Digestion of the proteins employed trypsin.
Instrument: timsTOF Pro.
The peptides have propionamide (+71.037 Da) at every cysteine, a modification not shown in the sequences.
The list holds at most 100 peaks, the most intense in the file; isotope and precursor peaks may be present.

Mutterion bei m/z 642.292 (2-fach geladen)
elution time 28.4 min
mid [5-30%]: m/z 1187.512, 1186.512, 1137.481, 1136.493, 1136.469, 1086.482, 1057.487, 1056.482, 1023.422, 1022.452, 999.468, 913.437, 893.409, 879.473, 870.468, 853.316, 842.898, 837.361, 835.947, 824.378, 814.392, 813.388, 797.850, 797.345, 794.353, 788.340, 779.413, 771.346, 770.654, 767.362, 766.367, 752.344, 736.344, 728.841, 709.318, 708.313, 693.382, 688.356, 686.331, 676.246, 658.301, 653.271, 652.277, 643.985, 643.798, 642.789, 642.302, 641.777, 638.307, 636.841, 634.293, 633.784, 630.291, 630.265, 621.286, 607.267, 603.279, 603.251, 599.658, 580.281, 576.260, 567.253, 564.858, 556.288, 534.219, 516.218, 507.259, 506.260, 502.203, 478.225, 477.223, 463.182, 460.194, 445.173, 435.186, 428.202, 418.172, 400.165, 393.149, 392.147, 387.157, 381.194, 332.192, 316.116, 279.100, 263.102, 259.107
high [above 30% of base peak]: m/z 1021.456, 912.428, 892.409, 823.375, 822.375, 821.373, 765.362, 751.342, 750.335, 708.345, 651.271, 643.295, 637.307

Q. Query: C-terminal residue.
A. Arginine (R)

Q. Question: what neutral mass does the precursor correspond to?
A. From (m/z − 1.00728) × 2 we get 1282.569 Da.

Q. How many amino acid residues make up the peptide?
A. Its length is 10 residues.

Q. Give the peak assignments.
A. 263.102 (b2); 316.116 (internal-DEA); 392.147 (b3); 393.149 (b3 isotope); 435.186 (a4); 445.173 (b4-H2O); 460.194 (y3-NH3); 463.182 (b4); 477.223 (y3); 478.225 (y3 isotope); 516.218 (b5-H2O); 534.219 (b5); 651.271 (y4); 652.277 (y4 isotope); 750.335 (y5); 751.342 (y5 isotope); 752.344 (y5 2nd isotope); 821.373 (y6); 822.375 (y6 isotope); 823.375 (y6 2nd isotope); 824.378 (y6 3rd isotope); 892.409 (y7); 893.409 (y7 isotope); 1021.456 (y8); 1022.452 (y8 isotope); 1136.493 (y9)

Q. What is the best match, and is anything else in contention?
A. FDEAAVCCQR
Est. probability: 0.90
Other contenders: none close

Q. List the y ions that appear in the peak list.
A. y3, y4, y5, y6, y7, y8 and y9.

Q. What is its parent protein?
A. G-protein-signaling modulator 1 (GPSM1, Q86YR5), residues 122 to 131.